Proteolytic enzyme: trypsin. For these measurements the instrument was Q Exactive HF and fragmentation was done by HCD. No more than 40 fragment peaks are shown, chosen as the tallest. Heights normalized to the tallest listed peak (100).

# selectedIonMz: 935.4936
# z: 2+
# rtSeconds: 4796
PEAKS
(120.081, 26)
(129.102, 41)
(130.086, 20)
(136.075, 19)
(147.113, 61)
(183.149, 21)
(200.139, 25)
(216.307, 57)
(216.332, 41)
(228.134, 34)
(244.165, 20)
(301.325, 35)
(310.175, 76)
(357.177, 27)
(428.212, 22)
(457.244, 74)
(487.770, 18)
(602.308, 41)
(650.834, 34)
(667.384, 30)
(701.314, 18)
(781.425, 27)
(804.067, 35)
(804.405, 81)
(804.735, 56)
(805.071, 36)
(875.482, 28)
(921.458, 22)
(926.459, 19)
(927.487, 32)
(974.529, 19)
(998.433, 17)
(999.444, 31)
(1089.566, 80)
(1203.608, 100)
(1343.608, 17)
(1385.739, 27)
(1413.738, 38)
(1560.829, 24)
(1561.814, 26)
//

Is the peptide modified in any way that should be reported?
No, there is none to report.

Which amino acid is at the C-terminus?
Lysine, K.

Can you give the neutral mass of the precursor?
By the relation M = (m/z − 1.00728) × 2, M is 1868.973 Da.

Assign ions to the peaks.
147.11	y1 +K
310.18	y2 +Y
457.24	y3 +F
667.38	y5 +PI
781.43	y6 +N
875.48	b9
974.53	b10 +V
487.77	b10++
1089.57	b11 +D
1203.61	b12 +N
602.31	b12++
650.83	b13++ +P
1413.74	b14 +I
1560.83	b15 +F
129.10	y1-H2O
130.09	y1-NH3
357.18	AAVD internal
120.08	imm. F
136.08	imm. Y

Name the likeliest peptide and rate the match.
RSLGVGYAAVDNPIFYK [secure, 99%]

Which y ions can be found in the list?
y1, y2, y3, y5 and y6.

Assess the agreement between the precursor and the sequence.
The theoretical value, m/z 935.4965, yields a relative error of -3.1 ppm.